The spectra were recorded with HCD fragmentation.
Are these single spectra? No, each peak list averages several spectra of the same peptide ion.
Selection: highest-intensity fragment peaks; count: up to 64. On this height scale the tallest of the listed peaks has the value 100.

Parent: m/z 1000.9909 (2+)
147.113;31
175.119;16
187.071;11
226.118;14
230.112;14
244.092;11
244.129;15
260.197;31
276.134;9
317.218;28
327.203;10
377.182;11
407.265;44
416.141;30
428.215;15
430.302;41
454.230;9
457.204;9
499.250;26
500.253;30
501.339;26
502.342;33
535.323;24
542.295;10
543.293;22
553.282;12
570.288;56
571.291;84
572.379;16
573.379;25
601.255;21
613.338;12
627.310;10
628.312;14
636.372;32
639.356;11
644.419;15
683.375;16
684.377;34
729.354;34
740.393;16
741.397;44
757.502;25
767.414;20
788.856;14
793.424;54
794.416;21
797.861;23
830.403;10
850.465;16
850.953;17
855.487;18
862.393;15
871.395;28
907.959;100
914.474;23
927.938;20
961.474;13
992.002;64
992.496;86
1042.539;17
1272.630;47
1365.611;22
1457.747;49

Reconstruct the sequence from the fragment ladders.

The precursor, m/z 1000.9909 with charge state 2+, has neutral mass 1999.967 Da.

y series read C-terminus first; origin at water plus a proton (19.018):
y1 147.113: +128.095 = K
y2 260.197: +113.084 = L/I
y3 407.265: +147.068 = F
y4 535.323: +128.058 = Q
y5 636.372: +101.049 = T
y6 767.414: +131.042 = M
y7 914.474: +147.060 = F
y8 1042.539: +128.065 = Q
y10 1272.630: +230.091 = a gap that fits E + T, or M + V (order open)
y12 1457.747: +185.117 = a gap that fits G + K (order open)
Last y ion to whole peptide (MH+): 543.23 = a gap (residues unknown)

b ions read from the N-terminal end; the starting point is a proton (1.007):
b 187.071: +186.064 = a gap that fits W, or A + D, or E + G (order open)
b 244.092: +57.021 = G
b 416.141: +172.049 = a gap that fits D + G (order open)
b 601.255: +185.114 = a gap that fits G + K (order open)
b 729.354: +128.099 = K
b 830.403: +101.049 = T
b 1365.611: +535.208 = a gap (residues unknown)

The complement of y 1457.747 lies 128.09 from b 416.141: K
The complement of y 1457.747 lies 57.02 from b 601.255: G
The complement of y 1042.539 lies 129.04 from b 830.403: E

Sequence with mass gaps: [186.064]G[172.049]KGKTEQFMTQFLK. Leu and Ile weigh the same, so both are written L.

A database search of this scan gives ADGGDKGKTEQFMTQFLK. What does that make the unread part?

186.064 Da is AD, whose residues add up to 186.064.
172.049 Da is GD, whose residues add up to 172.048.
Total: 1999.967 Da calculated, 1999.967 Da from the precursor.

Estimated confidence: secure
Peaks accounted for: y1 (147.113); b2 (187.071); internal TQ (230.112); b3 (244.092); internal DK (244.129); y2 (260.197); internal QF (276.134); internal TQF (377.182); y3 (407.265); b5 (416.141); y4 (535.323); b7 (601.255); y5 (636.372); b8 (729.354); y6 (767.414); b15-18(2+) (788.856); y13(2+) (793.424); b15(2+) (797.861); b9 (830.403); b16-18(2+) (862.393); b16(2+) (871.395); y16(2+) (907.959); y7 (914.474); b17(2+) (927.938); y8 (1042.539); y10 (1272.630); b13 (1365.611); y12 (1457.747)